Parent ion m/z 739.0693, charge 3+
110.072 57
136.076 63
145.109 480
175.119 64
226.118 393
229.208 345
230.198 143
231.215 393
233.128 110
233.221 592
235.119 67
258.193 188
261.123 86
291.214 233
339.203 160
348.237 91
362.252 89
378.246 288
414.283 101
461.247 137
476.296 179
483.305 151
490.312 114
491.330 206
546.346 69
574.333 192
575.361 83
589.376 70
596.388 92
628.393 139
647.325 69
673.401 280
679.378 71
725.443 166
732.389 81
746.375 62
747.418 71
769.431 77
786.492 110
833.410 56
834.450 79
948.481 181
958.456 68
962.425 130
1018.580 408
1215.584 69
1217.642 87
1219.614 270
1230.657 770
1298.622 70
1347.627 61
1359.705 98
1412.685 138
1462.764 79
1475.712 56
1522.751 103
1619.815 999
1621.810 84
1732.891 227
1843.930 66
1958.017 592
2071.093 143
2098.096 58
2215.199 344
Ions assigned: 110.072 = H immonium; 136.076 = Y immonium; 145.109 = intact tag; 226.118 = internal PQ; 230.198 = a1; 233.128 = internal PY-CO; 235.119 = internal PH; 258.193 = b1; 261.123 = internal PY; 291.214 = y1; 339.203 = internal PQL; 378.246 = y2; 483.305 = b3; 491.330 = y3; 596.388 = b4; 628.393 = y4; 725.443 = y5; 1219.614 = b9; 1230.657 = y10; 1359.705 = y11; 1522.751 = y12; 1619.815 = y13; 1732.891 = y14; 1843.930 = y15-NH3; 1958.017 = y16; 2215.199 = p
Candidate: [iTRAQ4plex]-LPQLPYEPDALSPHLSK[iTRAQ4plex] and a sodium ion in place of a proton (+21.982 Da), position not fixed by the fragments (very likely, 90%)

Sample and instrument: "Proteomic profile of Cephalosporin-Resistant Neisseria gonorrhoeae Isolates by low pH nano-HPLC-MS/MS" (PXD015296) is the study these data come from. The material is from Neisseria gonorrhoeae. The sample: material: cells; medium: GC agar; time: 20 h growth; extract: whole-cell lysate, tryptic peptides; itraq channels: reference strain ATCC 49226 (114) and three cephalosporin-resistant clinical isolates (115, 116, 117). Digestion was done with trypsin. Measurements were performed with Q Exactive as the instrument.